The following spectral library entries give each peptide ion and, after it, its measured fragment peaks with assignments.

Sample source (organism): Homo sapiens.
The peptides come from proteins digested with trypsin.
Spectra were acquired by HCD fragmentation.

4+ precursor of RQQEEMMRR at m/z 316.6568
mass_to_charge=102.055 y=48 annotation=immonium E
mass_to_charge=104.053 y=49 annotation=immonium M
mass_to_charge=112.087 y=82 annotation=immonium R-NH3
mass_to_charge=115.087 y=38
mass_to_charge=120.577 y=42
mass_to_charge=133.128 y=15
mass_to_charge=136.076 y=25
mass_to_charge=137.117 y=16
mass_to_charge=157.108 y=33 annotation=y(1)-H2O
mass_to_charge=167.081 y=29
mass_to_charge=175.119 y=73 annotation=y(1)
mass_to_charge=195.076 y=22
mass_to_charge=217.611 y=26
mass_to_charge=231.634 y=27 annotation=y(3) 2+
mass_to_charge=240.145 y=28
mass_to_charge=241.082 y=17
mass_to_charge=248.191 y=25
mass_to_charge=257.172 y=17 annotation=a(2)
mass_to_charge=268.140 y=64 annotation=b(2)-NH3
mass_to_charge=285.167 y=55 annotation=b(2)
mass_to_charge=297.154 y=96 annotation=y(4) 2+
mass_to_charge=298.153 y=16
mass_to_charge=302.193 y=53
mass_to_charge=314.194 y=34 annotation=y(2)-NH3
mass_to_charge=352.670 y=71 annotation=y(5)-H2O 2+
mass_to_charge=361.675 y=100 annotation=y(5) 2+
mass_to_charge=396.199 y=27 annotation=b(3)-NH3
mass_to_charge=402.263 y=34
mass_to_charge=408.186 y=45
mass_to_charge=413.226 y=21 annotation=b(3)
mass_to_charge=417.191 y=59 annotation=y(6)-H2O 2+
mass_to_charge=426.195 y=44 annotation=y(6) 2+
mass_to_charge=445.234 y=62 annotation=y(3)-NH3
mass_to_charge=463.702 y=47
mass_to_charge=472.708 y=60
mass_to_charge=481.713 y=35 annotation=y(7)-NH3 2+
mass_to_charge=493.320 y=20
mass_to_charge=520.248 y=28
mass_to_charge=556.328 y=17
mass_to_charge=576.278 y=21 annotation=y(4)-NH3
Probability: 0.99

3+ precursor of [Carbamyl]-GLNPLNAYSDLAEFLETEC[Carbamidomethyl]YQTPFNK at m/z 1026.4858
mass_to_charge=120.081 y=43 annotation=immonium F
mass_to_charge=129.102 y=13 annotation=y(1)-H2O
mass_to_charge=130.087 y=10 annotation=y(1)-NH3
mass_to_charge=136.076 y=15 annotation=immonium Y
mass_to_charge=143.118 y=9
mass_to_charge=147.113 y=19 annotation=y(1)
mass_to_charge=159.092 y=30
mass_to_charge=171.113 y=13
mass_to_charge=183.149 y=9
mass_to_charge=186.123 y=10 annotation=a(2)
mass_to_charge=213.160 y=16
mass_to_charge=214.118 y=33 annotation=b(2)
mass_to_charge=228.134 y=21 annotation=int. LN
mass_to_charge=243.133 y=12 annotation=int. LE
mass_to_charge=261.157 y=27 annotation=y(2)
mass_to_charge=285.156 y=15
mass_to_charge=325.187 y=21 annotation=int. LNP
mass_to_charge=326.244 y=15
mass_to_charge=328.162 y=25 annotation=b(3)
mass_to_charge=333.214 y=13
mass_to_charge=396.225 y=11 annotation=int. PLNA
mass_to_charge=425.213 y=14 annotation=b(4)
mass_to_charge=488.252 y=10 annotation=y(4)-NH3
mass_to_charge=505.277 y=100 annotation=y(4)
mass_to_charge=589.331 y=30
mass_to_charge=606.325 y=35 annotation=y(5)
mass_to_charge=636.833 y=14
mass_to_charge=690.380 y=24
mass_to_charge=723.378 y=28 annotation=b(7)
mass_to_charge=734.384 y=9 annotation=y(6)
mass_to_charge=757.893 y=12
mass_to_charge=761.343 y=9
mass_to_charge=821.417 y=33
mass_to_charge=897.443 y=13 annotation=y(7)
mass_to_charge=934.504 y=24
mass_to_charge=1057.473 y=18 annotation=y(8)
mass_to_charge=1186.522 y=12 annotation=y(9)
mass_to_charge=1263.660 y=11
mass_to_charge=1272.657 y=9
mass_to_charge=1287.569 y=14 annotation=y(10)
Probability: 0.99

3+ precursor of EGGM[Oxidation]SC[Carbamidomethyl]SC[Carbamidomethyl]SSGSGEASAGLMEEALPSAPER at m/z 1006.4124
mass_to_charge=104.053 y=2 annotation=immonium M
mass_to_charge=175.119 y=4 annotation=y(1)
mass_to_charge=259.092 y=3 annotation=int. EE
mass_to_charge=261.090 y=5 annotation=int. ME
mass_to_charge=312.118 y=2 annotation=int. EEA-H2O
mass_to_charge=328.671 y=3 annotation=y(6) 2+
mass_to_charge=329.179 y=1 annotation=int. SAGL
mass_to_charge=330.130 y=4 annotation=int. EEA
mass_to_charge=373.117 y=2 annotation=b(4)-H2O
mass_to_charge=390.132 y=5 annotation=int. MEE
mass_to_charge=391.128 y=3 annotation=b(4)
mass_to_charge=401.214 y=17 annotation=y(3)
mass_to_charge=461.170 y=4 annotation=int. MEEA
mass_to_charge=472.251 y=3 annotation=y(4)
mass_to_charge=559.284 y=3 annotation=y(5)
mass_to_charge=560.229 y=1
mass_to_charge=620.180 y=2 annotation=b(6)-H2O
mass_to_charge=631.277 y=2
mass_to_charge=638.193 y=2 annotation=b(6)
mass_to_charge=656.336 y=100 annotation=y(6)
mass_to_charge=765.253 y=2
mass_to_charge=769.419 y=14 annotation=y(7)
mass_to_charge=789.349 y=2
mass_to_charge=800.770 y=2
mass_to_charge=829.282 y=3
mass_to_charge=838.285 y=7
mass_to_charge=840.457 y=10 annotation=y(8)
mass_to_charge=885.253 y=3 annotation=b(8)
mass_to_charge=894.826 y=3
mass_to_charge=969.502 y=7 annotation=y(9)
mass_to_charge=972.276 y=2
mass_to_charge=1059.317 y=2 annotation=b(10)
mass_to_charge=1098.542 y=10 annotation=y(10)
mass_to_charge=1203.373 y=2 annotation=b(12)
mass_to_charge=1229.584 y=9 annotation=y(11)
mass_to_charge=1389.431 y=3 annotation=b(14)
mass_to_charge=1399.686 y=4 annotation=y(13)
mass_to_charge=1460.467 y=3 annotation=b(15)
mass_to_charge=1618.551 y=2 annotation=b(17)
mass_to_charge=1788.662 y=2 annotation=b(19)
Probability: 0.99

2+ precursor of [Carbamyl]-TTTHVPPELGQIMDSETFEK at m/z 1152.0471
mass_to_charge=147.113 y=5 annotation=y(1)
mass_to_charge=258.145 y=5 annotation=y(2)-H2O
mass_to_charge=299.172 y=4 annotation=int. LGQ
mass_to_charge=324.156 y=6 annotation=int. PPE
mass_to_charge=329.146 y=13 annotation=b(3)-H2O
mass_to_charge=338.183 y=4 annotation=int. THV
mass_to_charge=347.156 y=6 annotation=b(3)
mass_to_charge=413.215 y=5
mass_to_charge=423.199 y=5
mass_to_charge=423.225 y=5 annotation=y(3)
mass_to_charge=437.240 y=4 annotation=int. PPEL
mass_to_charge=438.210 y=5
mass_to_charge=440.189 y=5
mass_to_charge=441.210 y=12
mass_to_charge=456.220 y=30 annotation=a(4)
mass_to_charge=466.204 y=35 annotation=b(4)-H2O
mass_to_charge=467.185 y=6
mass_to_charge=484.215 y=100 annotation=b(4)
mass_to_charge=512.282 y=5
mass_to_charge=524.270 y=6 annotation=y(4)
mass_to_charge=540.278 y=10
mass_to_charge=555.289 y=11 annotation=a(5)
mass_to_charge=583.284 y=37 annotation=b(5)
mass_to_charge=622.320 y=9 annotation=int. PPELGQ
mass_to_charge=735.404 y=11
mass_to_charge=740.346 y=11 annotation=y(6)
mass_to_charge=860.907 y=11 annotation=y(15) 2+
mass_to_charge=866.444 y=6
mass_to_charge=981.471 y=24
mass_to_charge=986.412 y=9 annotation=y(8)
mass_to_charge=1099.501 y=5 annotation=y(9)
mass_to_charge=1197.551 y=7
mass_to_charge=1284.580 y=5 annotation=y(11)
mass_to_charge=1397.660 y=5 annotation=y(12)
mass_to_charge=1526.707 y=4 annotation=y(13)
mass_to_charge=1574.705 y=7
mass_to_charge=1592.720 y=5
mass_to_charge=1623.758 y=12 annotation=y(14)
mass_to_charge=1702.801 y=12 annotation=y(15)-H2O
mass_to_charge=1720.810 y=89 annotation=y(15)
Probability: 0.99

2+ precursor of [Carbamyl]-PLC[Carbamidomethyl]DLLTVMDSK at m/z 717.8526
mass_to_charge=113.071 y=47 annotation=a(1)
mass_to_charge=120.081 y=7
mass_to_charge=129.102 y=17 annotation=y(1)-H2O
mass_to_charge=130.086 y=5 annotation=y(1)-NH3
mass_to_charge=133.043 y=7 annotation=immonium C(cam)
mass_to_charge=141.066 y=100 annotation=b(1)
mass_to_charge=147.113 y=12 annotation=y(1)
mass_to_charge=157.097 y=20
mass_to_charge=183.149 y=12
mass_to_charge=201.123 y=6 annotation=int. TV
mass_to_charge=211.144 y=7
mass_to_charge=226.155 y=27 annotation=a(2)
mass_to_charge=234.145 y=32 annotation=y(2)
mass_to_charge=254.150 y=54 annotation=b(2)
mass_to_charge=256.166 y=23
mass_to_charge=271.176 y=17
mass_to_charge=276.065 y=12 annotation=int. C[Carbamidomethyl]D
mass_to_charge=347.229 y=6
mass_to_charge=349.172 y=21 annotation=y(3)
mass_to_charge=387.206 y=10
mass_to_charge=389.149 y=20 annotation=int. LC[Carbamidomethyl]D
mass_to_charge=414.181 y=9 annotation=b(3)
mass_to_charge=438.198 y=6
mass_to_charge=480.212 y=35 annotation=y(4)
mass_to_charge=486.201 y=13
mass_to_charge=529.208 y=36 annotation=b(4)
mass_to_charge=546.326 y=8
mass_to_charge=579.280 y=20 annotation=y(5)
mass_to_charge=642.291 y=13 annotation=b(5)
mass_to_charge=680.328 y=42 annotation=y(6)
mass_to_charge=684.337 y=5
mass_to_charge=696.352 y=5
mass_to_charge=793.412 y=29 annotation=y(7)
mass_to_charge=906.497 y=17 annotation=y(8)
mass_to_charge=916.512 y=9
mass_to_charge=1021.523 y=29 annotation=y(9)
mass_to_charge=1047.551 y=9
mass_to_charge=1178.589 y=7
mass_to_charge=1181.555 y=36 annotation=y(10)
mass_to_charge=1294.638 y=8 annotation=y(11)
Probability: 0.99